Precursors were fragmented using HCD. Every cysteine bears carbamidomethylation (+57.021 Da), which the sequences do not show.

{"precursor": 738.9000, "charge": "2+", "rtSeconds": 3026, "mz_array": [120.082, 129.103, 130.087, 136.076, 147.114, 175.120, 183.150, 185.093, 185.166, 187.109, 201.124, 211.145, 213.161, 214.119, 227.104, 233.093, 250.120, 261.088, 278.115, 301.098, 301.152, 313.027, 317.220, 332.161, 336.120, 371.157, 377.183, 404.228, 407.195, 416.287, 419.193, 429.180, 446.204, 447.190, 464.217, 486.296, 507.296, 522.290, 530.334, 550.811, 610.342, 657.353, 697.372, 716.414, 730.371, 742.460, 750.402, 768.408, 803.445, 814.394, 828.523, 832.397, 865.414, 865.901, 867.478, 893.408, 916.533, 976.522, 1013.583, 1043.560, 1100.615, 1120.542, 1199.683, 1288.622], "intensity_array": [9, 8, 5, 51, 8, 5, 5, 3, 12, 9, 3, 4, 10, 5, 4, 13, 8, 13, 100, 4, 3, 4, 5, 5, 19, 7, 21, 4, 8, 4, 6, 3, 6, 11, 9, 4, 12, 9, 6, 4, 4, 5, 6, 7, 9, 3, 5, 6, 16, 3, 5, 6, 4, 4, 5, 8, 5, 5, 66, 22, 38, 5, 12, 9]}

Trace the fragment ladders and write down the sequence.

The precursor m/z of 738.9000 at charge 2+ translates to a neutral mass of 1475.785 Da.

Here is the y series, read from the C-terminus and starting from water plus a proton (19.018):
y1 147.114: +128.096 = K
y3 317.220: +170.106 = a mass that would fit A + V, or G + L/I
y4 416.287: +99.067 = V
y5 530.334: +114.047 = N
y6 716.414: +186.080 = W
y7 803.445: +87.031 = S
y8 916.533: +113.088 = L/I
y9 1013.583: +97.050 = P
y10 1100.615: +87.032 = S
y11 1199.683: +99.068 = V
From the last y ion to the whole peptide (MH+): 277.11 = a mass that would fit N + Y

For the b series, read from the N-terminus and start from a proton (1.007):
b2 278.115: +277.108 = a mass that would fit N + Y
b3 377.183: +99.068 = V
b4 464.217: +87.034 = S

What the steps support is [277.108]VSPLSWNV[170.106]K; they leave the rest open. Mass does not tell L from I, so L stands for either.

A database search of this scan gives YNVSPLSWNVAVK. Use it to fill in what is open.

- YN: calculated 277.106, observed 277.108
- AV: calculated 170.106, observed 170.106
Peptide mass: 1475.777 Da (calculated).

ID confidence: 99%
Identified fragments:
278.115 b2
1013.583 y9
136.076 imm. Y
1100.615 y10
377.183 b3
803.445 y7
261.088 b2-NH3
507.296 y9 2+
1199.683 y11
447.190 b4-NH3
187.109 int. VS
464.217 b4
147.114 y1
250.120 a2
129.103 y1-H2O
716.414 y6
697.372 int. PLSWNV
530.334 y5
446.204 b4-H2O
214.119 int. NV
916.533 y8
183.150 int. PL-CO
317.220 y3
130.087 y1-NH3
416.287 y4
211.145 int. PL
550.811 y10 2+
201.124 int. LS
185.093 int. SP
301.152 int. NVS